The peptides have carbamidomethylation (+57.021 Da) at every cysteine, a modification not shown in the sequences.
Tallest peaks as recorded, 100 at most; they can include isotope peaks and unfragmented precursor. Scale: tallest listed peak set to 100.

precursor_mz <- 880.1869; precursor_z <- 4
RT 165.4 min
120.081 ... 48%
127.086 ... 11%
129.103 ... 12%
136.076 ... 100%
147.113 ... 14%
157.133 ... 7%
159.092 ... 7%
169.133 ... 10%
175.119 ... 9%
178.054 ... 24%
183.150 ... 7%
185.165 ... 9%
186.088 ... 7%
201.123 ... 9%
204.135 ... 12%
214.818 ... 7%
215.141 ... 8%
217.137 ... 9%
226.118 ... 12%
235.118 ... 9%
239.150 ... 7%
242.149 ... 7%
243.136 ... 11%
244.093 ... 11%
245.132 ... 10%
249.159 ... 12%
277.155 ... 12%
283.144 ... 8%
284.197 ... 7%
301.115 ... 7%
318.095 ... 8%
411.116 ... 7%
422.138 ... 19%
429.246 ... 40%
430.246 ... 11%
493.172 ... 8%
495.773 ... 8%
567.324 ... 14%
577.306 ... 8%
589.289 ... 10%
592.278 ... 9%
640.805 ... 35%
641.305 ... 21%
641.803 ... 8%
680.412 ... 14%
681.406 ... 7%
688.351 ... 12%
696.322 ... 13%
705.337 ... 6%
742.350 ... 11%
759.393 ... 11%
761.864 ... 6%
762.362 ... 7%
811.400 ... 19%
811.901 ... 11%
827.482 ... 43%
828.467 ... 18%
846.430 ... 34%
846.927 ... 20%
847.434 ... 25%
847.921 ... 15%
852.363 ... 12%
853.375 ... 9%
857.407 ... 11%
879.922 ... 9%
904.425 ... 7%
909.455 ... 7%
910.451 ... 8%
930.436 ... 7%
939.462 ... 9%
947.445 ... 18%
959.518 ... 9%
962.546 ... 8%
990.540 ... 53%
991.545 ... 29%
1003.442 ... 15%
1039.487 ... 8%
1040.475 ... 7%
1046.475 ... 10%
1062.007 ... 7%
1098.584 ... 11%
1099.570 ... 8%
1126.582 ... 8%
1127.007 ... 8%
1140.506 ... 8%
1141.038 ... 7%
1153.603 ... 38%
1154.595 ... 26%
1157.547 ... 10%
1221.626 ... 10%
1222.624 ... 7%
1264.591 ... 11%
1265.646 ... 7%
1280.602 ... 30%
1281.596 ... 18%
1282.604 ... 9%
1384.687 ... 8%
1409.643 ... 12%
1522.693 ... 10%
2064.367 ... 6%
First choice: VRPVDIFYYLEDDSIAVIEPHVENSGMPQGK (very strong)
PTMs: none; Share of listed intensity explained: 55%; Backbone bonds with an ion: 14 of 30; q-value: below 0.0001; Neutral mass: 3516.718 Da
What each peak is: 120.081 (b2-NH3++); 129.103 (y1-H2O); 136.076 (imm Y); 147.113 (y1); 186.088 (internal QG); 201.123 (internal SI); 204.135 (y2); 226.118 (internal PQ); 235.118 (internal PH); 239.150 (b2-NH3); 243.136 (internal LE); 244.093 (internal EN); 249.159 (internal YL-CO); 277.155 (internal YL); 284.197 (internal IAV); 318.095 (internal DDS); 429.246 (y4); 430.246 (y4 iso1); 495.773 (b8++); 567.324 (b5); 577.306 (b9++); 592.278 (y11++); 640.805 (y12++); 641.305 (y12++ iso1); 641.803 (y12++ iso2); 680.412 (b6); 696.322 (y13-H2O++); 761.864 (y14++); 762.362 (y14++ iso1); 811.400 (y15++); 811.901 (y15++ iso1); 827.482 (b7); 962.546 (a8); 990.540 (b8); 991.545 (b8 iso1); 1062.007 (y20++); 1153.603 (b9); 1264.591 (y23++); 1280.602 (y12); 1281.596 (y12 iso1); 1282.604 (y12 iso2); 1409.643 (y13)

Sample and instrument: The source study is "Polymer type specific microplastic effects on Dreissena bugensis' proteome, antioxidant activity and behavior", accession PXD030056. Species: Dreissena rostriformis bugensis. Digest: trypsin. Mass spectrometer: Q Exactive HF-X.